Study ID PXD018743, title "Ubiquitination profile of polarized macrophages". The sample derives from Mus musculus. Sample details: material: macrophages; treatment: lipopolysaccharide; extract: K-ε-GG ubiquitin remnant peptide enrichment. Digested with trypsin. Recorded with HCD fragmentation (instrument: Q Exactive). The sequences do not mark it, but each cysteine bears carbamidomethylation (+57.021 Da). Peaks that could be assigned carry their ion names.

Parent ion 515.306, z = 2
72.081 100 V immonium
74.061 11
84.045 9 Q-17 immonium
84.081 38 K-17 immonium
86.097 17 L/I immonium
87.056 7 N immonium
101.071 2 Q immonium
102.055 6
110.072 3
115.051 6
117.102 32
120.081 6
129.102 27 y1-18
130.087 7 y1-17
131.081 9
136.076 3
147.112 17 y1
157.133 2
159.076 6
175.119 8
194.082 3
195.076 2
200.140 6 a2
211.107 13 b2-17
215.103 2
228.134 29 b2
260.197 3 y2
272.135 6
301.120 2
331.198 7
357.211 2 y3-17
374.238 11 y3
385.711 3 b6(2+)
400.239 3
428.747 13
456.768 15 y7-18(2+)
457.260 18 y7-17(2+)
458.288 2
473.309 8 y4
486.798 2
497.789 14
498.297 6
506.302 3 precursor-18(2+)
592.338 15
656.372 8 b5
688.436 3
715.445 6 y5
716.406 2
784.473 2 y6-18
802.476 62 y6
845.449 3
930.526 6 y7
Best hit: VQSK[+114.0429]VNLK
Conf.: 99%
Competing matches: nothing close
Protein match: Cytoplasmic dynein 1 heavy chain 1 (Dync1h1, Q9JHU4)
Location: 1110-1117
Order not shown by the fragments: none